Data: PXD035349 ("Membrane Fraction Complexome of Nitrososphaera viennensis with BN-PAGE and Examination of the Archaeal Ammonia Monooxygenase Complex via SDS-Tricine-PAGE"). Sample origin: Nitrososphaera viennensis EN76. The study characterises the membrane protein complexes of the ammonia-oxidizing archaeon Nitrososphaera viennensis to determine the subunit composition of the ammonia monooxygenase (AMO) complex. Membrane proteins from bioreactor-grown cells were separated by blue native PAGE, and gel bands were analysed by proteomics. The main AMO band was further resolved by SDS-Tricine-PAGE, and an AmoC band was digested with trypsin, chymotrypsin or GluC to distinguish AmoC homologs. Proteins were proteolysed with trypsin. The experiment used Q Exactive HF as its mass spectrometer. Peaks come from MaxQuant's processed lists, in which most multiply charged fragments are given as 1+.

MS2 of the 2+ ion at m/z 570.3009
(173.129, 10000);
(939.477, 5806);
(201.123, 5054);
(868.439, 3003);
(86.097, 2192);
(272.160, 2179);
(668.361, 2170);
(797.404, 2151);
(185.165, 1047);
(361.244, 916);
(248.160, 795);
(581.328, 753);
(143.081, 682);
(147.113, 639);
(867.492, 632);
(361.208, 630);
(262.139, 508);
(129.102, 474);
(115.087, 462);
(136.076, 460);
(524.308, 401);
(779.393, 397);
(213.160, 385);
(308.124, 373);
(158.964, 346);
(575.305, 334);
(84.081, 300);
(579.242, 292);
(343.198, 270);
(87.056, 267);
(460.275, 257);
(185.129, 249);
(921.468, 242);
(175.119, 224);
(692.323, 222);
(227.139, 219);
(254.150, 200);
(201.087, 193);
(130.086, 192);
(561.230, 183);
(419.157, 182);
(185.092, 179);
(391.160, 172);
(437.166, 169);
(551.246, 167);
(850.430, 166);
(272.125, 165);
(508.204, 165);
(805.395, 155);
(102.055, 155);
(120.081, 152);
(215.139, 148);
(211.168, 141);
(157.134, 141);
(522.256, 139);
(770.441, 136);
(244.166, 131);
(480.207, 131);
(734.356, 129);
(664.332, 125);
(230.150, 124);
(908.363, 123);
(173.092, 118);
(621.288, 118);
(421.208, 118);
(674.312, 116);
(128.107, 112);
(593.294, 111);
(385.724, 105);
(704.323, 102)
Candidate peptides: {"SLAAESGYLTK": 0.99}
Modifications: none
Calculated monoisotopic mass: 1138.5870 Da
Mass error: +0.2 ppm
Cleavages seen: 9 of 10
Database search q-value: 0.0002
Protein: Large ribosomal subunit protein uL10 (rpl10p, A0A060HH77)
Observed mass: 1138.587 Da
What each peak is: 84.08 imm(K-NH3), 86.10 imm(L/I), 102.06 imm(E), 115.09 AA-CO internal, 129.10 y1-H2O, 130.09 y1-NH3, 136.08 imm(Y), 143.08 AA internal, 147.11 y1, 157.13 LA-CO internal, 173.09 AE-CO internal, 173.13 a2, 185.13 LA internal, 201.09 AE internal, 201.12 b2, 215.14 LT internal, 230.15 y2-H2O, 244.17 a3, 248.16 y2, 254.15 b3-H2O, 272.13 AAE internal, 272.16 b3, 308.12 SGY internal, 343.20 b4, 361.24 y3, 421.21 SGYL internal, 437.17 ESGY internal, 524.31 y4, 581.33 y5, 668.36 y6, 779.39 y7-H2O, 797.40 y7, 850.43 y8-H2O, 868.44 y8, 921.47 y9-H2O, 939.48 y9